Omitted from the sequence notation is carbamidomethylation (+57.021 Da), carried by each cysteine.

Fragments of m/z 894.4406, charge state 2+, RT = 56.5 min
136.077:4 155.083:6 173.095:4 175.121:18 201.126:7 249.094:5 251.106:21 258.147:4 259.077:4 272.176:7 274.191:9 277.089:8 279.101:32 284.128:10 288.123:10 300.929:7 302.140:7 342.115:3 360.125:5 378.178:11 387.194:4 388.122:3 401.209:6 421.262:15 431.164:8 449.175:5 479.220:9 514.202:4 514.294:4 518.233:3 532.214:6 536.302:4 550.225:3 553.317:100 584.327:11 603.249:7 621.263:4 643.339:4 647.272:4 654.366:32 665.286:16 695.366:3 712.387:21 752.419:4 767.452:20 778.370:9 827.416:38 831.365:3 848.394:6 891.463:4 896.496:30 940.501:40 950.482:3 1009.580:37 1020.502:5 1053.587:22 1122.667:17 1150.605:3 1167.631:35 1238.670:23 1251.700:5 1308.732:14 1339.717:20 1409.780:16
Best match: ATEM[Oxidation]TANLIDQYFVR (0.90)
Calculated mass: 1786.8560 Da
Mass error: +6.0 ppm
Backbone bonds with an ion: 13 of 14
Neutral mass: 1786.867 Da
Residues whose order the peaks leave open: A1-T2
What each peak is:
  175.121 y_1
  274.191 y_2
  421.262 y_3
  584.327 y_4
  712.387 y_5
  827.416 y_6
  940.501 y_7
  1053.587 y_8
  1167.631 y_9
  1238.670 y_10
  1339.717 y_11
  173.095 b_2
  302.140 b_3
  449.175 b_4
  550.225 b_5
  621.263 b_6
  848.394 b_8
  695.366 y_5-NH3
  1150.605 y_9-NH3
  155.083 b_2-H2O
  284.128 b_3-H2O
  431.164 b_4-H2O
  532.214 b_5-H2O
  603.249 b_6-H2O
  831.365 b_8-NH3
  249.094 int(M[Oxidation]T)
  259.077 int(EM[Oxidation]-H2O)
  277.089 int(EM[Oxidation])
  136.077 imm(Y)

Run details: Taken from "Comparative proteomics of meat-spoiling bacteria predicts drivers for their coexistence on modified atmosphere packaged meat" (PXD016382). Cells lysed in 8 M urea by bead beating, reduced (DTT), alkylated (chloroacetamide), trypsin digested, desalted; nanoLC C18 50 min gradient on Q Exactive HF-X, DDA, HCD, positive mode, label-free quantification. Recorded for this sample: material: bacterial cells; medium: meat simulation medium; time: exponential growth phase. The digestion used trypsin. Note that the data were acquired on Q Exactive HF-X with HCD fragmentation.